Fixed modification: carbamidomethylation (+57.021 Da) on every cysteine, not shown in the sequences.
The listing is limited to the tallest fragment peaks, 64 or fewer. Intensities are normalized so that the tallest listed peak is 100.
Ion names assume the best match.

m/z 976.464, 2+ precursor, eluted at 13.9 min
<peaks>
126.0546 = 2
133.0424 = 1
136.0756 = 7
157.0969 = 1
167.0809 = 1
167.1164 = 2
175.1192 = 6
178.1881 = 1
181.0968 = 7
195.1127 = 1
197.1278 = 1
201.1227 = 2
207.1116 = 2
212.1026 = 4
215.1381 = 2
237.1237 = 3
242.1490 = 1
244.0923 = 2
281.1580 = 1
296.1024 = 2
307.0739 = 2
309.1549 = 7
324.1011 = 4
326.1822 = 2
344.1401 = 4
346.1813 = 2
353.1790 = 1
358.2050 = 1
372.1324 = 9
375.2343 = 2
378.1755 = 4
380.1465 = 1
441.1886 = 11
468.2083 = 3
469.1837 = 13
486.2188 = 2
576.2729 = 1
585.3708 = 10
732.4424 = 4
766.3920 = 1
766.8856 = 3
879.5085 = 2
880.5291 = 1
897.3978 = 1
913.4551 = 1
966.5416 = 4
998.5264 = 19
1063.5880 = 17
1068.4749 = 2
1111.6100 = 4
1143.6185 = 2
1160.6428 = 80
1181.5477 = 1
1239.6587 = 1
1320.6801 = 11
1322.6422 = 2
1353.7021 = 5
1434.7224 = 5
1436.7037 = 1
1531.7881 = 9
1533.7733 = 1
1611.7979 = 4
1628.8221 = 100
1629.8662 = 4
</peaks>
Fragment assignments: y1 175.1192, y3 375.2343, y5 585.3708, y6 732.4424, y7 879.5085, y8 966.5416, y9 1063.5880, y10 1160.6428, y11 1320.6801, y12 1434.7224, y13 1531.7881, y13(2+) 766.3920, y14 1628.8221, b2 324.1011, y3-17 358.2050, y10-17 1143.6185, y14-17 1611.7979, a2 296.1024, internal PP-28 167.1164, internal PP 195.1127, internal IT-18 197.1278, internal TV 201.1227, internal PN 212.1026, internal IT 215.1381, internal PPN 309.1549, internal PNC 372.1324, internal CPPN 469.1837, Imm-C(cam) 133.0424, Imm-Y 136.0756
Peptide: YCPPNCPPSFFPITVR
Assignment confidence: secure
PTMs: only the fixed ones
Intensity explained: 75%
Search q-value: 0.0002
Precursor neutral mass: 1950.913 Da
Another precursor seems to contribute: EIQDINQLPEEALLGNR, 2+, precursor 976.51. Ions: y3 346.1813, b4 486.2188, y9 998.5264, y10 1111.6100

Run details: Proteins were cut into peptides with trypsin. Analysis was carried out on Orbitrap Fusion Lumos.